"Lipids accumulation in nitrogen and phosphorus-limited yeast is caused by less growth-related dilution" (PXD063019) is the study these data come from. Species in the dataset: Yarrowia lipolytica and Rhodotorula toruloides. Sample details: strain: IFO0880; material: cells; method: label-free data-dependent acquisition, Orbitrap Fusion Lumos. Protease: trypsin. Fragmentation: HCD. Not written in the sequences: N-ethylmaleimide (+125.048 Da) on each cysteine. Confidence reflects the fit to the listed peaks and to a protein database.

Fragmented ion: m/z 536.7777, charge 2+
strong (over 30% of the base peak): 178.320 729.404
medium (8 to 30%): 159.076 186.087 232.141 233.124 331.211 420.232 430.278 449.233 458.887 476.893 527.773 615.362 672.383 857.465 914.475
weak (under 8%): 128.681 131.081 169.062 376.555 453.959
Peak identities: 232.14 is y2, 331.21 is y3, 430.28 is y4, 615.36 is y6, 672.38 is y7, 729.40 is y8, 857.47 is y9, 914.48 is y10, 159.08 is b2, 449.23 is y10-NH3^2+, 131.08 is a2, 527.77 is precursor-H2O^2+, 186.09 is int(GQ)
Leading candidate: GTGQGGGQVVGR (confidence 99%)
PTMs: none; Calculated mass: 1071.5421 Da; Precursor error: -1.2 ppm; Intensity explained: 72%; Neutral mass: 1071.541 Da; Peptide ends: one end was not made by the enzyme; Order taken from the database: G1-T2, G7-Q8, G11-R12